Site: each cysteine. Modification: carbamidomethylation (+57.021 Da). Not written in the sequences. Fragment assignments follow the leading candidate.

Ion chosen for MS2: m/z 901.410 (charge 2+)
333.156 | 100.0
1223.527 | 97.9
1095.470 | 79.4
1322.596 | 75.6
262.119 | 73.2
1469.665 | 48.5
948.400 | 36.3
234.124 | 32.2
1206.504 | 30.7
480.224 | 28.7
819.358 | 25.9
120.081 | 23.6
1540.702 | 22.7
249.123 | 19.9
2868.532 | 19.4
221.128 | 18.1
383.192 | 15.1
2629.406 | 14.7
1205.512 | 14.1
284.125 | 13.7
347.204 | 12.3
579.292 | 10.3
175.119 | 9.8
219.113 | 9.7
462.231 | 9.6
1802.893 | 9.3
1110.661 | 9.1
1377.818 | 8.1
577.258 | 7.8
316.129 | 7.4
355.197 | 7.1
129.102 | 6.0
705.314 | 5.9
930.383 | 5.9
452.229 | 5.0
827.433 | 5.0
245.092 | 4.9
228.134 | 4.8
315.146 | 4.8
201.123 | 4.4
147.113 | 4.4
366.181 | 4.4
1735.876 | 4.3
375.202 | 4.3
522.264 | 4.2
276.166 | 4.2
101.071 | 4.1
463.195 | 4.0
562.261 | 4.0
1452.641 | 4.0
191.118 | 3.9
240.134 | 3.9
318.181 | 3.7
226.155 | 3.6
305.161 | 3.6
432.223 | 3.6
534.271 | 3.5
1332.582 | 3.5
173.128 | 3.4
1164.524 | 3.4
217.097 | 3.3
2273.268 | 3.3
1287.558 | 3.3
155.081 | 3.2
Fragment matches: 101.071 immonium Q, 120.081 immonium F, 175.119 y1, 191.118 int(FA-CO), 219.113 int(FA), 228.134 int(VQ), 234.124 a2, 245.092 b2-NH3, 262.119 b2, 276.166 y2, 305.161 a3, 315.146 b3-H2O, 316.129 b3-NH3, 318.181 int(AFV), 333.156 b3, 347.204 y3, 366.181 int(FAF), 375.202 int(FVQ), 452.229 a4, 462.231 y4, 463.195 b4-NH3, 480.224 b4, 562.261 b5-NH3, 579.292 b5, 930.383 y8-H2O, 948.400 y8, 1095.470 y9, 1205.512 y10-H2O, 1206.504 y10-NH3, 1223.527 y10, 1322.596 y11, 1452.641 y12-NH3, 1469.665 y12, 1540.702 y13
Match: NFAFVQFDNQEDATR
Reliability: 98%
Modified residues: none; Theoretical neutral mass: 1800.8067 Da; Protein: Serine/arginine-rich splicing factor RS31 isoform X1 (LOC107797842, A0A1S4AHX1)

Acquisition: The sample was taken from Nicotiana benthamiana. Recorded for this sample: material: leaf nuclear fractions and isolated Cajal bodies; extract: fluorescence-activated sorted nuclei and particles, crosslink reversed; method: label-free, Orbitrap Exploris 480, top20 HCD; pooled peak list. The peptides result from digestion with trypsin. Fragment peaks have been charge-reduced to 1+ wherever their charge could be determined.